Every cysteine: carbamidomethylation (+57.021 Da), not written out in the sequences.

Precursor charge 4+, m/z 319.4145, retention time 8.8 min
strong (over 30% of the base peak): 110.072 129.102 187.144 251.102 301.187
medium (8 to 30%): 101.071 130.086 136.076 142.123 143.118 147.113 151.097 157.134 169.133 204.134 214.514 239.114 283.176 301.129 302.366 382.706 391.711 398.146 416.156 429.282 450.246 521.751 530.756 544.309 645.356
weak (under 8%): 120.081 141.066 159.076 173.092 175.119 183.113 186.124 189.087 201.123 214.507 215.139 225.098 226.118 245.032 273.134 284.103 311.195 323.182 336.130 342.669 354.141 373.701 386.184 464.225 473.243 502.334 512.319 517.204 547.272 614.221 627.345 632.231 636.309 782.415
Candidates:
1. TIDYHTDKPGK - very strong, 99%
Mods: none; Molecular formula: C56H87N15O19; Precursor mass error: -1.1 ppm; Share of listed intensity explained: 70%; Cleavages seen: 9 of 10; Measured neutral mass: 1273.629 Da
Annotation: a2 (187.144) | imm H (110.072) | y1-H2O (129.102) | y3 (301.187) | y2 (204.134) | imm Y (136.076) | y6 (645.356) | YH internal (301.129) | y1 (147.113) | DYH internal (416.156) | y7 2+ (391.711) | y1-NH3 (130.086) | y7-H2O 2+ (382.706) | y9 2+ (530.756) | y3 2+ (151.097) | y4 (429.282) | y5 (544.309) | HT internal (239.114) | y9-H2O 2+ (521.751) | y3-H2O (283.176) | y7 (782.415) | b2 (215.139) | DYHT internal (517.204) | y2-H2O (186.124) | HTD internal (354.141) | y8 2+ (473.243) | y6-H2O (627.345) | YH-CO internal (273.134) | y6 2+ (323.182) | HTD-H2O internal (336.130)

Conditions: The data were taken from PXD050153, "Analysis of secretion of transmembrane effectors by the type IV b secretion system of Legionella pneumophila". The sample material stems from Legionella pneumophila. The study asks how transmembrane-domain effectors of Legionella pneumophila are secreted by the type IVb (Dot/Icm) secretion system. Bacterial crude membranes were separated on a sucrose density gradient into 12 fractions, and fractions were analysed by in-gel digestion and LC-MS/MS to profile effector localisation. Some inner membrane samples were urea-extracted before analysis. Protease used: trypsin. The spectra come from Q Exactive, and fragmentation was by HCD.